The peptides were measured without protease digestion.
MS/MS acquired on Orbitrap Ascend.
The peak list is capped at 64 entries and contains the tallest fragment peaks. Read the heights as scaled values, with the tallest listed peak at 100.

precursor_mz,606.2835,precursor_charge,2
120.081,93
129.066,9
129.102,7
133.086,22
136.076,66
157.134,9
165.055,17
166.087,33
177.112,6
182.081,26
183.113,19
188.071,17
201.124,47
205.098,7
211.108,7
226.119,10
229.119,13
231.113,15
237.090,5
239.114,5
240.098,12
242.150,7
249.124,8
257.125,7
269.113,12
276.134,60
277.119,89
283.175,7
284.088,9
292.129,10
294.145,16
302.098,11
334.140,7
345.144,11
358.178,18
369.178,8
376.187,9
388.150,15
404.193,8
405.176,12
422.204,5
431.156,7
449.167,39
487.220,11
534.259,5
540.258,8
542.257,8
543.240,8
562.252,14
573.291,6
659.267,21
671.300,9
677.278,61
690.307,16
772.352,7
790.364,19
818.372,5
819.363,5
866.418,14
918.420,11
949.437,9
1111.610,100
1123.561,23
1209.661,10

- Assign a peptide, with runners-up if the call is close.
  EVFEGDIQQF
ID confidence: firm, 99%

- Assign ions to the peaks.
  120.081 F immonium | 166.087 y1 | 201.124 a2 | 211.108 b2-H2O | 229.119 b2 | 242.150 int. IQ | 257.125 int. QQ | 276.134 y2-H2O | 277.119 y2-NH3 | 284.088 int. EGD-H2O | 294.145 y2 | 302.098 int. EGD | 334.140 int. FEG | 358.178 b3-H2O | 376.187 b3 | 404.193 y3-H2O | 405.176 y3-NH3 | 422.204 y3 | 449.167 int. FEGD | 487.220 b4-H2O | 534.259 a5 | 562.252 b5 | 659.267 b6-H2O | 677.278 b6 | 690.307 y6-NH3 | 772.352 b7-H2O | 790.364 b7 | 818.372 y7-H2O | 918.420 b8